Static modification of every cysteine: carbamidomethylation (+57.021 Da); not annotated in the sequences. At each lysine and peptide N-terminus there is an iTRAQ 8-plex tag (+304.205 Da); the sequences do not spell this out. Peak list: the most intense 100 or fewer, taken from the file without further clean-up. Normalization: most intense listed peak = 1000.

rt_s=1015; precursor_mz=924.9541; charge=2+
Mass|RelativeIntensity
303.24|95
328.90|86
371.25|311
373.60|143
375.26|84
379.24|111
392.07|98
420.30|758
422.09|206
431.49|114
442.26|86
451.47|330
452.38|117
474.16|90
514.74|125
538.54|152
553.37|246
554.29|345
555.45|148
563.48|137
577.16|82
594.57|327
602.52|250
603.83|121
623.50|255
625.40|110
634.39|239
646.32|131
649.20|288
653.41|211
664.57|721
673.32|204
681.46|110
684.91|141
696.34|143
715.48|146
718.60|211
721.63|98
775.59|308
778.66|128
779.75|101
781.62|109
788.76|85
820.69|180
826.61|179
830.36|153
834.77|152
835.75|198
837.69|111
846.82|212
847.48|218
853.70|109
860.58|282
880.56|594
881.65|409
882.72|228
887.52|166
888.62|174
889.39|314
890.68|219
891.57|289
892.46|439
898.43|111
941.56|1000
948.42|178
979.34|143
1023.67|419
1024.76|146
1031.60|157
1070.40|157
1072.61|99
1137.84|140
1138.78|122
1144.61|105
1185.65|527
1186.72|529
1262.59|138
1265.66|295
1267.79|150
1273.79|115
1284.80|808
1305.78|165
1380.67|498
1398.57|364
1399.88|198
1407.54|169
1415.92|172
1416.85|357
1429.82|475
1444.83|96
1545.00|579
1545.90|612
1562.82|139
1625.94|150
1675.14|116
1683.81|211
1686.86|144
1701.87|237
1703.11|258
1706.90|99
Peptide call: DYENDEDVNK (98%)
Modifications: only the fixed ones
Calculated monoisotopic mass: 1847.8999 Da
Explained intensity: 29%
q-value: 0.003
Protein: Trafficking protein particle complex subunit 3 (Trappc3, Q5U1Z2)
Position in protein: 33-42
Observed mass: 1847.894 Da
What each peak is: b1+ = 420.30 | y1+ = 451.47 | y1+ iso1 = 452.38 | y3+ = 664.57 | y9++ = 715.48 | b4+ = 826.61 | y5-NH3+ = 891.57 | b5+ = 941.56 | y6+ = 1023.67 | y6+ iso1 = 1024.76 | y7+ = 1137.84 | y7+ iso1 = 1138.78 | b7+ = 1185.65 | b8+ = 1284.80 | b9-H2O+ = 1380.67 | y9+ = 1429.82

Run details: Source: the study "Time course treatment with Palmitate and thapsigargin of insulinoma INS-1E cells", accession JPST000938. Organism of origin: Rattus rattus. Experimental condition: material: INS-1E insulinoma cells; strain: INS-1E. Digestion of the proteins employed trypsin. The spectra come from LTQ Orbitrap Velos, and fragmentation was by CID. MS2 resolution: low (0.5 m/z tolerance).